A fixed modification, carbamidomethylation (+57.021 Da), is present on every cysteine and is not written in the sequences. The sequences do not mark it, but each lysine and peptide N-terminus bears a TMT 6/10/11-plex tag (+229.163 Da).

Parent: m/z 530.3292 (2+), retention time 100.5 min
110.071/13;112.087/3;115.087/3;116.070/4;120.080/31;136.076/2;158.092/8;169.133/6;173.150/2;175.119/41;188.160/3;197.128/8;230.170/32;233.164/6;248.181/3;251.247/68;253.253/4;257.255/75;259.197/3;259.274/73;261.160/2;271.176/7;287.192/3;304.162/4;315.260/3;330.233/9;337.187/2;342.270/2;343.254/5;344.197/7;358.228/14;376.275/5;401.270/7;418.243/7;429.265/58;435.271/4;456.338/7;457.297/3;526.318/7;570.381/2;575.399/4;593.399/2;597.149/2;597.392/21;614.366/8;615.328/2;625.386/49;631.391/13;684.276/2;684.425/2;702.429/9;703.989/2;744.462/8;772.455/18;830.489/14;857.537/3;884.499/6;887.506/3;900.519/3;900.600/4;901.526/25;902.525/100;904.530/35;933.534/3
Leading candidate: GAAPVFLR
How sure: 99%
Chemical formula: C47[13C]4H83N12[15N]O11
Precursor error: -0.1 ppm
Explained intensity: 41%
Cleavages seen: 7 of 7
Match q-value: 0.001
Organism: Mytilus galloprovincialis
Precursor neutral mass: 1058.644 Da
Fragment matches: 112.087 immonium R-NH3, 120.080 immonium F, 158.092 y1-NH3, 175.119 y1, 230.170 intact tag, 259.197 a1, 271.176 y2-NH3, 287.192 b1, 330.233 a2, 344.197 internal-PVF, 358.228 b2, 401.270 a3, 418.243 y3-NH3, 429.265 b3, 435.271 y3, 526.318 b4, 597.392 a5, 614.366 y5-NH3, 625.386 b5, 631.391 y5, 702.429 y6, 744.462 a6, 772.455 b6

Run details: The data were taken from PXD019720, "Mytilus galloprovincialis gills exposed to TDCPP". Taxon: Mytilus galloprovincialis. The sample: run type: fraction series; material: gills; mixed conditions: control, solvent control (acetone) and TDCPP 10 µg/L at 7 and 28 days; extract: high pH reversed-phase peptide fraction; fraction: fraction 7. Protein digestion was performed with trypsin. For these measurements the instrument was LTQ Orbitrap Elite.